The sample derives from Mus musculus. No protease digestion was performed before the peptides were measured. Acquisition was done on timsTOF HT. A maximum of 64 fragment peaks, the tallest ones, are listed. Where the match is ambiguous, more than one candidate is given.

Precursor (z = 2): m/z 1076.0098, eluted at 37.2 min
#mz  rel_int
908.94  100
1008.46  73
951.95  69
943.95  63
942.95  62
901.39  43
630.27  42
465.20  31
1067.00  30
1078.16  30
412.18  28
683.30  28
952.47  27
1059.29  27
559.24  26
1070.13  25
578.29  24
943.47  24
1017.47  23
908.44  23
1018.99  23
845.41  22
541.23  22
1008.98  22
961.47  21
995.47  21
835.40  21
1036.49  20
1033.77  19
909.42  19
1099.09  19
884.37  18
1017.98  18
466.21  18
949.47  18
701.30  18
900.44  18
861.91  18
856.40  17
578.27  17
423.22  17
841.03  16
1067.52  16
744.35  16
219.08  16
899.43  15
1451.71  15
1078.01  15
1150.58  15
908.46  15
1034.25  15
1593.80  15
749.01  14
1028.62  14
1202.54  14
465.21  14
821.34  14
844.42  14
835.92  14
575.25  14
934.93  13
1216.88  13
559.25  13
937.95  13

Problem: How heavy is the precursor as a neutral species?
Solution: Neutral mass: 2150.005 Da; formula: (m/z − 1.00728) × 2.

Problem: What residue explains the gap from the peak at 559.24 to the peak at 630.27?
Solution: The spacing comes out at 71.03. That corresponds to alanine (A), residue mass 71.04.

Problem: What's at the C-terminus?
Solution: It is valine (V).

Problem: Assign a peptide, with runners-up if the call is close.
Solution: ETQAEAAAETLSKENLESMV, firm, 99%

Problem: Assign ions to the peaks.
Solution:
mz,ion
219.08,int SM
412.18,b4-H2O
465.20,y4
541.23,b5-H2O
559.24,b5
578.29,y5
630.27,b6
683.30,b7-H2O
701.30,b7
835.40,b16-NH3 2+
884.37,b9-NH3
899.43,b17-H2O 2+
901.39,b9
908.44,b17 2+
942.95,b18-H2O 2+
949.47,y8
951.95,b18 2+
952.47,y18-NH3 2+
1008.46,b19-H2O 2+
1017.47,b19 2+
1036.49,y9
1067.00,precursor-H2O 2+
1202.54,b12